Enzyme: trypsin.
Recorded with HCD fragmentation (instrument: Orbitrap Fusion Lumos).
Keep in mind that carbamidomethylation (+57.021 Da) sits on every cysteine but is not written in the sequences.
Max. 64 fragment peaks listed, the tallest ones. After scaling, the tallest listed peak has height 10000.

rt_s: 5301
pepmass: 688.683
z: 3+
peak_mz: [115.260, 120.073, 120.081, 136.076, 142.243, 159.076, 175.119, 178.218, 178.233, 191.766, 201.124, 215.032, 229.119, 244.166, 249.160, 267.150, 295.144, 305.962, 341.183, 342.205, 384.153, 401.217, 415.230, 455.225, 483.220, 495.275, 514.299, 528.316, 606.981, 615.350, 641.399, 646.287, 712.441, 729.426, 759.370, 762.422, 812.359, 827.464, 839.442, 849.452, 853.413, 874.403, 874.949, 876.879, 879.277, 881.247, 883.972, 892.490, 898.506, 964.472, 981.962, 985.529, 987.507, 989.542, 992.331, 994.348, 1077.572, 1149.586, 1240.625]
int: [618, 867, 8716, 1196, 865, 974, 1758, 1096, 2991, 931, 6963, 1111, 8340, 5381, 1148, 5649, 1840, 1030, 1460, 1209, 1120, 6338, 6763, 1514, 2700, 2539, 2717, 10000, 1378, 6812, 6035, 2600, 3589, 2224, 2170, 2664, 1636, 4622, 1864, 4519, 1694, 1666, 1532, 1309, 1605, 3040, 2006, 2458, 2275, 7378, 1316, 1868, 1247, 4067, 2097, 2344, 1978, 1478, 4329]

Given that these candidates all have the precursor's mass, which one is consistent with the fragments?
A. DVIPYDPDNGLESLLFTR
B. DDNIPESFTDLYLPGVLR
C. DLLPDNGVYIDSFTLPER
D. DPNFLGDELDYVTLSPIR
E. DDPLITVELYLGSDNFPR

(C)
Count of matched b and y ions: 1 for A, 1 for B, 11 for C, 1 for D and 2 for E.

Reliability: 0.99
Ions assigned:
120.08 immonium F
136.08 immonium Y
175.12 y1
201.12 a2
229.12 b2
342.21 b3
384.15 internal PDNG
401.22 y3
483.22 internal PDNGV
514.30 y4
615.35 y5
646.29 internal PDNGVY
762.42 y6
849.45 y7
853.41 y15-NH3 2+
964.47 y8
1077.57 y9
1240.63 y10